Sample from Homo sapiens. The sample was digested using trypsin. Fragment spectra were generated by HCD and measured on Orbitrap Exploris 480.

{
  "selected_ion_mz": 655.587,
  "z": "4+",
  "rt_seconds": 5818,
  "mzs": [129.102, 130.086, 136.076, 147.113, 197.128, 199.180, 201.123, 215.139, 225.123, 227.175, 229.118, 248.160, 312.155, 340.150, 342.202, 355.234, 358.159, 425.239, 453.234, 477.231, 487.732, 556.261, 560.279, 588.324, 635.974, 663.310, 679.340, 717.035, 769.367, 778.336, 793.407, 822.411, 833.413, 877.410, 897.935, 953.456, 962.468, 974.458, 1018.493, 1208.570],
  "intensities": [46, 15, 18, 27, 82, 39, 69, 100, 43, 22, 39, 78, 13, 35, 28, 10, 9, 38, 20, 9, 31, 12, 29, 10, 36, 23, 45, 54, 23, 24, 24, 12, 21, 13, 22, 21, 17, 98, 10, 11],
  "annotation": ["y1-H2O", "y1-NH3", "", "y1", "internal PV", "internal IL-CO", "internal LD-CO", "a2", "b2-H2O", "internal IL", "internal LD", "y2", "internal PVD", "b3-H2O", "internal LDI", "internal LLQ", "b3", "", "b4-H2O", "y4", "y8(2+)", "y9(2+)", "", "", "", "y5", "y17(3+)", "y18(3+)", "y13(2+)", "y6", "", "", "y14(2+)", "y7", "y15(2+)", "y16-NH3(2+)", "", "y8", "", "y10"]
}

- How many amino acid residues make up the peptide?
  It contains 22 residues.

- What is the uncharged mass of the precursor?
  The m/z less the proton mass (1.00728), all multiplied by 4, is 2618.319 Da.

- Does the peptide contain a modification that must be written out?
  Modifications to report: none.

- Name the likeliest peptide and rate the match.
  ELDILLQEKIESPHPVDWNDTK
Conf.: 99%

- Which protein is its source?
  ATP-dependent DNA/RNA helicase DHX36 (DHX36, Q9H2U1), residues 952 to 973.

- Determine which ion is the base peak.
  The identity of the m/z 215.139 peak is a2: the first 2 residues (EL), charge 1+, minus CO.

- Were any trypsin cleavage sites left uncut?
  No cut occurred after K9, so the count is 1.